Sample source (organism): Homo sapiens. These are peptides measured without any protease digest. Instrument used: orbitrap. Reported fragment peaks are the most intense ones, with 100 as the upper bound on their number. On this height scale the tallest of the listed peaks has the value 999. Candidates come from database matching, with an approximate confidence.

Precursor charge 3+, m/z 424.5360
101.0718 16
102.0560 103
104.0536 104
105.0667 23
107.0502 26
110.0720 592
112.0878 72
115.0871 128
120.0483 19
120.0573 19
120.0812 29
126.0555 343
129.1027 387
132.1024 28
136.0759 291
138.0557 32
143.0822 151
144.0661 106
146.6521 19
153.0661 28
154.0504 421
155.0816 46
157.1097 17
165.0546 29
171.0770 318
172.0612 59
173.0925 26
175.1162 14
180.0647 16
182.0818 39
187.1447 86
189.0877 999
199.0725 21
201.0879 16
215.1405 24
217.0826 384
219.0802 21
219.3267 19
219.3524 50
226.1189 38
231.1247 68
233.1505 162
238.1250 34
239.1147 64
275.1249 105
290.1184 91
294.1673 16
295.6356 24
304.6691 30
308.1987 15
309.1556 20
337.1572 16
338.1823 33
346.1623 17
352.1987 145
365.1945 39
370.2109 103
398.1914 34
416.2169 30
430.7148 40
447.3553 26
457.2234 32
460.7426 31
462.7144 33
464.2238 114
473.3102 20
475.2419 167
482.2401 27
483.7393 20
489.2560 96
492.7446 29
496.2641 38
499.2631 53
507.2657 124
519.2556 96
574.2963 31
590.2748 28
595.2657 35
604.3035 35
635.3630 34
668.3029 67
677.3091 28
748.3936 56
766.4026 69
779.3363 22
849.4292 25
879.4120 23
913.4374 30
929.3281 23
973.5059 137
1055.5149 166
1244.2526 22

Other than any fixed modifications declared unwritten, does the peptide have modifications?
Yes, list oxidation on M5.

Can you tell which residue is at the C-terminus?
L/I, that is, leucine or isoleucine.

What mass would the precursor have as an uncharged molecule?
1270.586 Da. Working: subtract the proton mass 1.00728 from the m/z, then multiply by 3.

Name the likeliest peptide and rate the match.
1) SEAAM(ox)MKHHTL	almost certain, 99%

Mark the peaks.
m/z 132.1024: y1
m/z 233.1505: y2
m/z 370.2109: y3
m/z 507.2657: y4
m/z 635.3630: y5
m/z 766.4026: y6
m/z 913.4374: y7
m/z 457.2234: y7++
m/z 492.7446: y8++
m/z 1055.5149: y9
m/z 217.0826: b2
m/z 215.1405: y2-H2O
m/z 352.1987: y3-H2O
m/z 489.2560: y4-H2O
m/z 748.3936: y6-H2O
m/z 460.7426: y8-CH4SO++
m/z 483.7393: y8-H2O++
m/z 519.2556: y9-H2O++
m/z 199.0725: b2-H2O
m/z 189.0877: a2
m/z 115.0871: internal-AA-CO
m/z 143.0822: internal-AA
m/z 173.0925: internal-EA-CO
m/z 201.0879: internal-EA
m/z 219.0802: internal-AM(ox)
m/z 239.1147: internal-HT
m/z 275.1249: internal-HH
m/z 290.1184: internal-AAM(ox)
m/z 102.0560: immonium E
m/z 104.0536: immonium M
m/z 110.0720: immonium H

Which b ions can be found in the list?
b2.

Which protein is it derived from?
Protein AAR2 homolog (AAR2, Q9Y312), residues 284 to 294.